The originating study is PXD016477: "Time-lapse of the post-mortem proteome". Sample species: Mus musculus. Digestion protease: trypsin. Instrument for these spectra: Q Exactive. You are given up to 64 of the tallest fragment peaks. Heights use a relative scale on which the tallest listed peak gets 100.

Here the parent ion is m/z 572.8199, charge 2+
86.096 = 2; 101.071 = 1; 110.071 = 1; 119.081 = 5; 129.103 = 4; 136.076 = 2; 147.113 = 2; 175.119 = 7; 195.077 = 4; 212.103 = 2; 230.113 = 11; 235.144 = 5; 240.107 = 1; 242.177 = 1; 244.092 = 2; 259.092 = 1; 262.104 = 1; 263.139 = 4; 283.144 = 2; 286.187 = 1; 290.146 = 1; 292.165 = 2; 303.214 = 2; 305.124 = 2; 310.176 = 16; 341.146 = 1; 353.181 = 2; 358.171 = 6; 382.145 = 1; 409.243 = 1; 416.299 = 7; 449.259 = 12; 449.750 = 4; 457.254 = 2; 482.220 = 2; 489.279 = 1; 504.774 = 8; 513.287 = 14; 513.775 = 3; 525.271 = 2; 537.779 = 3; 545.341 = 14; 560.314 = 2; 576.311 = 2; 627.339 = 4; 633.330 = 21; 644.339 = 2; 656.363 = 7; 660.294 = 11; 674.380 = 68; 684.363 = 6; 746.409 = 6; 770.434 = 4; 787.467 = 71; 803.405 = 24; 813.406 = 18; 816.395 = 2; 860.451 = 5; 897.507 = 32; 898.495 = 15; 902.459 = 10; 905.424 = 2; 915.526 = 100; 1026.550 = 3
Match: TQQIEELKR
Probability correct: 0.50
Runners-up: TQQLEELKR (0.50)
Mass alone cannot separate the I and L versions.
Ions assigned for the first candidate: immonium L/I at 86.096, immonium Q at 101.071, y1 at 175.119, b2-18 at 212.103, b2 at 230.113, internal-EE at 259.092, y2-17 at 286.187, y2 at 303.214, b3-17 at 341.146, b3 at 358.171, y3 at 416.299, y7-18(2+) at 449.259, y7-17(2+) at 449.750, y8-18(2+) at 513.287, y4 at 545.341, y5 at 674.380, y6-17 at 770.434, y6 at 787.467, y7-18 at 897.507, y7-17 at 898.495, y7 at 915.526, y8-17 at 1026.550